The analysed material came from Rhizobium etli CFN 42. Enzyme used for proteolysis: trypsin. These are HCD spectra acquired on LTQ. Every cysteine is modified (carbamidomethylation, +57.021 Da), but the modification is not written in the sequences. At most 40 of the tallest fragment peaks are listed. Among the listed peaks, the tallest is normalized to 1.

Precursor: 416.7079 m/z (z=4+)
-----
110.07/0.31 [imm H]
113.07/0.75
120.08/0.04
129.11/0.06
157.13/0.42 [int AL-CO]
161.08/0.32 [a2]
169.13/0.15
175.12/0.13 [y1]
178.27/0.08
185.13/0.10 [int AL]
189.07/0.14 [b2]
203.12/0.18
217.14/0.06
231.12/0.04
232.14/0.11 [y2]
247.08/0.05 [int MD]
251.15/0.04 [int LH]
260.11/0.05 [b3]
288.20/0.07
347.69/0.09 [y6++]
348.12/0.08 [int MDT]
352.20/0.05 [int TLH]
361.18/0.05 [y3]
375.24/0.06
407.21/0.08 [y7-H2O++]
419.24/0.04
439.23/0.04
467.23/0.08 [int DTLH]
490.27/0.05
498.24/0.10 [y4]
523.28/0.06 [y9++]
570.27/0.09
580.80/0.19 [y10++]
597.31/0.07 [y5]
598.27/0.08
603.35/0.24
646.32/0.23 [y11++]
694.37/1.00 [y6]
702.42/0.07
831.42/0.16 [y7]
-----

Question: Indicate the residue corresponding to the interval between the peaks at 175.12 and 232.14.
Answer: The spacing of 57.02 matches glycine (G), whose residue mass is 57.02.

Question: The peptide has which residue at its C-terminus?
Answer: Arginine [R].

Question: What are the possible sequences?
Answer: GMALMDTLHPVHEGR (almost certain)
Probably co-isolated: MVLDSLR, 2+, precursor 417.23. Ions: b2 231.12, y2 288.20, y3 375.24, y4 490.27, y5 603.35, y6 702.42